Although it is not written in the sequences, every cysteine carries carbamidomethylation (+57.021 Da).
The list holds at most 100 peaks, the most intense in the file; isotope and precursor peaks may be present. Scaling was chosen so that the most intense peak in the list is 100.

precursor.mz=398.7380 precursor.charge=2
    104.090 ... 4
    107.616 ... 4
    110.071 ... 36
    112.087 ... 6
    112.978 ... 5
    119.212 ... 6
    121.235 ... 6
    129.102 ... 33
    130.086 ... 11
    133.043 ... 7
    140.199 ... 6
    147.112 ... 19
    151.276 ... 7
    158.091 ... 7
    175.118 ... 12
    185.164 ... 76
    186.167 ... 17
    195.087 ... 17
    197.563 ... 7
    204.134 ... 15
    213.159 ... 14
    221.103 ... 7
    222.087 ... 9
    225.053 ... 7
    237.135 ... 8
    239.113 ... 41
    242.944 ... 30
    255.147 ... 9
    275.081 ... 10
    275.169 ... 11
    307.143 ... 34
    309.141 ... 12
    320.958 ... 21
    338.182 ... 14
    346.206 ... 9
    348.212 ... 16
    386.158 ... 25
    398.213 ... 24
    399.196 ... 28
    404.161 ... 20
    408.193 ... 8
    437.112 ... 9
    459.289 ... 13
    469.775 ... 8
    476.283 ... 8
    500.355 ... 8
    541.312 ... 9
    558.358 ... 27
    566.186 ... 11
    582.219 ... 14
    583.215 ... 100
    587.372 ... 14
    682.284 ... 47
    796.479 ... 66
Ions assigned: 147.112 -> y1+, 204.134 -> y2+, 275.169 -> y3+, 346.206 -> y4+, 459.289 -> y5+, 558.358 -> y6+, 348.212 -> y7++, 239.113 -> b2+, 338.182 -> b3+, 129.102 -> y1-H2O+, 130.086 -> y1-NH3+, 221.103 -> b2-H2O+, 110.071 -> imm. H
What it could be: {"THVLAAGK": 0.99}
Modifications: none
Chemical formula: C35H61N11O10
Theoretical neutral mass: 795.4603 Da
Bonds covered: 7 of 7
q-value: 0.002
Order not fixed by the main ion series: none

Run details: Sample details: material: cells. The digest was prepared with trypsin. Tandem mass spectra were obtained on Orbitrap Fusion Lumos.